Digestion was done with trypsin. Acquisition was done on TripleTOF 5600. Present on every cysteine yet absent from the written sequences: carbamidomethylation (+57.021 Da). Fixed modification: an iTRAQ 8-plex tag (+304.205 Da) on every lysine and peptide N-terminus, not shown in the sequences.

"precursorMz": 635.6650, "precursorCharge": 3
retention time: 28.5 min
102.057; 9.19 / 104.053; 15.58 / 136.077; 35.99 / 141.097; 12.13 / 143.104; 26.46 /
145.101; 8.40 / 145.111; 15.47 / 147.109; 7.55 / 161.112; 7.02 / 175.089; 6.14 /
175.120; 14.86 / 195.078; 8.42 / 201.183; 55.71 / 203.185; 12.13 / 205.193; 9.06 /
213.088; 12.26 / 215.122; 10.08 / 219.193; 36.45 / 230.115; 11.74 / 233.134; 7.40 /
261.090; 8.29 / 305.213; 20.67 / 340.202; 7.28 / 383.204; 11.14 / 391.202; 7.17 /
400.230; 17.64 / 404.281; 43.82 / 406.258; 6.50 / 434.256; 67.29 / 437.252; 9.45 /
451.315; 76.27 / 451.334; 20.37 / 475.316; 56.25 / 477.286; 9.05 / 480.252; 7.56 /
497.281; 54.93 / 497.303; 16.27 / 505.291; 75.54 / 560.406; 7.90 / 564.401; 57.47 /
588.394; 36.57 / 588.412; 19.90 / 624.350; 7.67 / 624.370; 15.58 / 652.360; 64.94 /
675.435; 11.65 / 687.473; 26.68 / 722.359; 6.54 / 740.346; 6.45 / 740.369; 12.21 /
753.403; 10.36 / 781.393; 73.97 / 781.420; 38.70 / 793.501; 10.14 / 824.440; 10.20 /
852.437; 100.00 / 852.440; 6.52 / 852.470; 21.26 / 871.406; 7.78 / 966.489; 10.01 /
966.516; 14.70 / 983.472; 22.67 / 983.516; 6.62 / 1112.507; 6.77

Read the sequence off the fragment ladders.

In neutral form, the 3+ precursor at m/z 635.6650 has a mass of 1903.973 Da.

y ladder from the C-terminus, baseline water + proton = 19.018:
y1 451.315: +432.297 = K(+304.21)
y2 564.401: +113.086 = L/I
y4 793.501: +229.100 = possibly Q + T
Taking the last y ion from MH+ leaves 1111.48 = unidentified residues

b fragments, read from the N-terminus, starting with one proton (1.007):
b1 434.256: +433.249 = E with the terminal +304.21
b2 505.291: +71.035 = A
b3 652.360: +147.069 = F
b4 781.393: +129.033 = E
b5 852.440: +71.047 = A
b6 983.472: +131.032 = M
b7 1112.507: +129.035 = E

Sequence with mass gaps: EAFEAME[229.100]LK. Leu and Ile weigh the same, so both are written L.

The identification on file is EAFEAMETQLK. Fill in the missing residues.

229.100 = TQ (calculated 229.106)
Calculated mass 1904.017 Da; observed 1903.973 Da.

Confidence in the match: 99%
Ion assignments:
- y1, 451.315
- y2, 564.401
- y4, 793.501
- b1, 434.256
- b2, 505.291
- b3, 652.360
- b4, 781.393
- b5, 852.440
- b6, 983.472
- b7, 1112.507
- y3-17, 675.435
- a1, 406.258
- a2, 477.286
- a3, 624.370
- a4, 753.403
- a5, 824.440
- immonium M, 104.053
- tag ion, 305.213
Likely co-fragmented peptide: VALVYGQMNEPPGAR (3+), giving y1 175.120, y4 400.230, b2 475.316, y5 497.281, y7 740.369, y8 871.406